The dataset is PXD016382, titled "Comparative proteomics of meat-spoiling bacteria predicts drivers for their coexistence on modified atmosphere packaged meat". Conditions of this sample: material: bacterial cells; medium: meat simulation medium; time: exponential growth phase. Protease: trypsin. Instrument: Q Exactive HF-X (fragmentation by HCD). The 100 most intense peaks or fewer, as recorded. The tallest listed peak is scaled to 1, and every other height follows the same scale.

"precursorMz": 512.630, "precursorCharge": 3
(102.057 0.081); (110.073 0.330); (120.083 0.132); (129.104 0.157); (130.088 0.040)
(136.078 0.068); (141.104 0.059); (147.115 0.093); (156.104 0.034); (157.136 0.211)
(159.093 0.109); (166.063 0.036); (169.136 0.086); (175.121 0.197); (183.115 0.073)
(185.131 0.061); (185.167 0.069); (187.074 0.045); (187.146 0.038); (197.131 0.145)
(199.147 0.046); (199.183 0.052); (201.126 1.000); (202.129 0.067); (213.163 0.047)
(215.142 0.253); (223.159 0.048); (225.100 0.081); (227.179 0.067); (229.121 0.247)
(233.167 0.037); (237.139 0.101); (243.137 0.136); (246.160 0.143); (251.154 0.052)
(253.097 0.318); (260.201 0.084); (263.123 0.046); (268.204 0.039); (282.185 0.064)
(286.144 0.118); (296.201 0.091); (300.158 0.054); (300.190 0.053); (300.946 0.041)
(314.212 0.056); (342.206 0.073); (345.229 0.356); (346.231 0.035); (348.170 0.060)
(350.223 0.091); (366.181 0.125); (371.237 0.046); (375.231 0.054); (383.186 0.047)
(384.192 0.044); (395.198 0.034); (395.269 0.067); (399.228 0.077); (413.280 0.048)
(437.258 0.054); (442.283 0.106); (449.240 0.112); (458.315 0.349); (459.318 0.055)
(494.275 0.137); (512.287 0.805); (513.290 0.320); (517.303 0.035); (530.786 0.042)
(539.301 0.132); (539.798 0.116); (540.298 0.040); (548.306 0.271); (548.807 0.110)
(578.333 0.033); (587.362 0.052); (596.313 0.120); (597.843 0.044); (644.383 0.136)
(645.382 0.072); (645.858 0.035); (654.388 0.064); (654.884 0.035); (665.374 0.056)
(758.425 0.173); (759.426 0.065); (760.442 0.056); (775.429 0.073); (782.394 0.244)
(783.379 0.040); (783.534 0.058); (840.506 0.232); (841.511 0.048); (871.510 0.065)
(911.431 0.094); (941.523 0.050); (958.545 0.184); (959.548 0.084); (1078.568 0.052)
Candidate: DLLVHSINGEIVAR - 0.99
Intensity explained: 53%
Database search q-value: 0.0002
From protein: Adhesin domain-containing protein (CKN69_00425, A0A7Z8G5Q1)
Species: Carnobacterium divergens
Observed mass: 1534.868 Da
Peak assignments:
175.121,y1
246.160,y2
345.229,y3
458.315,y4
587.362,y5
644.383,y6
758.425,y7
871.510,y8
958.545,y9
548.306,y10++
597.843,y11++
654.388,y12++
229.121,b2
342.206,b3
578.333,b5
665.374,b6
1078.568,b10
645.858,b12++
941.523,y9-NH3
539.301,y10-H2O++
760.442,b7-H2O
530.786,b10-H2O++
201.126,a2
314.212,a3
185.167,internal-LV-CO
187.074,internal-GE
199.183,internal-LL-CO
213.163,internal-LV
215.142,internal-EI-CO
225.100,internal-HS
227.179,internal-LL
237.139,internal-VH
243.137,internal-EI
300.158,internal-GEI
350.223,internal-LVH
399.228,internal-GEIV
437.258,internal-LVHS
102.057,imm. E
110.073,imm. H
202.129,a2 13C
346.231,y3 13C
459.318,y4 13C
539.798,y10-H2O++ 13C
540.298,y10-H2O++ 13C2
548.807,y10++ 13C
645.382,y6 13C
654.884,y12++ 13C
759.426,y7 13C
959.548,y9 13C